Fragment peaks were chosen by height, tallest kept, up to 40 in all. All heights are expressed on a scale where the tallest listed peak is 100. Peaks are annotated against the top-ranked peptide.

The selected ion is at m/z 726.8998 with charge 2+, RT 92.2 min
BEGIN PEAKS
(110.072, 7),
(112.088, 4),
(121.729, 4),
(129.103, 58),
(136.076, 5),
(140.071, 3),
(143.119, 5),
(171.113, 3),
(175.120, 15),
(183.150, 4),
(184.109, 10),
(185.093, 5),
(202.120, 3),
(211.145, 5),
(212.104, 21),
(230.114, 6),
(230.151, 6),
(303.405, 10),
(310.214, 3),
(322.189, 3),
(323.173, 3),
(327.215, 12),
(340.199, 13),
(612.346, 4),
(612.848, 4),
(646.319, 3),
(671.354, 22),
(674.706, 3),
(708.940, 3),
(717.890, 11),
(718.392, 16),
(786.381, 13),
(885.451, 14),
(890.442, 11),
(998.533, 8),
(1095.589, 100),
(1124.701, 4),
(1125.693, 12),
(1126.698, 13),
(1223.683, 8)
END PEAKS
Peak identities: Imm-R-NH3 at 112.088, Imm-Y at 136.076, GL-CO internal at 143.119, GL internal at 171.113, y1 at 175.120, PL-CO internal at 183.150, a2 at 202.120, PL internal at 211.145, b2-H2O at 212.104, b2 at 230.114, TK internal at 230.151, PLV internal at 310.214, y3-H2O at 327.215, b3-H2O at 340.199, y10 2+ at 612.346, y10 2+ isotope at 612.848, y5 at 671.354, prec-H2O 2+ at 717.890, prec-NH3 2+ at 718.392, y6 at 786.381, y7 at 885.451, y8 at 998.533, y9 at 1095.589, y10 at 1223.683
Proposed sequence: QTKPLVDYYGLR
How sure: 99%
Elemental formula: C67H105N17O19
Calculated monoisotopic mass: 1451.7773 Da
Mass error: +5.4 ppm
Matched intensity: 66%
Measured neutral mass: 1451.785 Da
Order taken from the database: Q1-T2, Y8-L11

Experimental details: The sample was taken from Drosophila melanogaster. Enzyme used for proteolysis: trypsin. Which fragmentation method? HCD.